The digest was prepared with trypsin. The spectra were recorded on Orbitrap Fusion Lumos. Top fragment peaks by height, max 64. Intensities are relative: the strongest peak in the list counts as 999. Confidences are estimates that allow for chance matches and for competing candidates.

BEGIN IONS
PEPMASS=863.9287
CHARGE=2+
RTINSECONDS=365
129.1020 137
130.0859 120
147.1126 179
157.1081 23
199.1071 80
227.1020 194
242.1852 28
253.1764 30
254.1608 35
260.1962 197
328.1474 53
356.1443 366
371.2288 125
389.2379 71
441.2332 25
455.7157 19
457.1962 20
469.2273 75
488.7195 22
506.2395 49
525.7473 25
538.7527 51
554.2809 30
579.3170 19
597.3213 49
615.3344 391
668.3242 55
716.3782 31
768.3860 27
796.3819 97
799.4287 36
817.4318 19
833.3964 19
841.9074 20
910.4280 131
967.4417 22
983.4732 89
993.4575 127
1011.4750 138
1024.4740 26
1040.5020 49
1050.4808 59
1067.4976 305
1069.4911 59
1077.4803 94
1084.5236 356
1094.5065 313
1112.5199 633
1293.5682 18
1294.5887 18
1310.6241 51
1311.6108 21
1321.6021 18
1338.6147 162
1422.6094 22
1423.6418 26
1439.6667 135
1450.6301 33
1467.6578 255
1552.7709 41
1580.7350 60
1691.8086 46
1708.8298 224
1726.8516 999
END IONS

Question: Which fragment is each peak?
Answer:
* 147.1126 = y1 +K
* 260.1962 = y2 +L
* 389.2379 = y3 +E
* 615.3344 = y5 +PE
* 716.3782 = y6 +T
* 817.4318 = y7 +T
* 254.1608 = b2 +RP
* 554.2809 = b4 +NW
* 668.3242 = b5 +N
* 796.3819 = b6 +Q
* 910.4280 = b7 +N
* 455.7157 = b7 2+
* 1011.4750 = b8 +T
* 506.2395 = b8 2+
* 1112.5199 = b9 +T
* 1338.6147 = b11 +PE
* 1467.6578 = b12 +E
* 1580.7350 = b13 +L
* 129.1020 = y1-H2O
* 130.0859 = y1-NH3
* 242.1852 = y2-H2O
* 371.2288 = y3-H2O
* 597.3213 = y5-H2O
* 993.4575 = b8-H2O
* 1094.5065 = b9-H2O
* 1450.6301 = b12-NH3
* 768.3860 = a6
* 983.4732 = a8
* 1084.5236 = a9
* 1310.6241 = a11
* 1439.6667 = a12
* 1726.8516 = parent
* 199.1071 = int(TP)
* 227.1020 = int(PE)
* 328.1474 = int(TPE)
* 356.1443 = int(PEE)
* 469.2273 = int(PEEL)

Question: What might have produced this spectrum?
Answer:
1) RPNWNQNTTPEELK: confident

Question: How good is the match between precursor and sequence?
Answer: The theoretical value, m/z 863.9290, yields a relative error of -0.3 ppm.

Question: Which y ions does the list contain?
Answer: y1, y2, y3, y5, y6 and y7.

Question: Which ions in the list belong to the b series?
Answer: b2, b4, b5, b6, b7, b8, b9, b11, b12 and b13.

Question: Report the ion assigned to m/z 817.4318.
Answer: m/z 817.4318 represents y7, namely the last 7 residues (TTPEELK), charge 1+.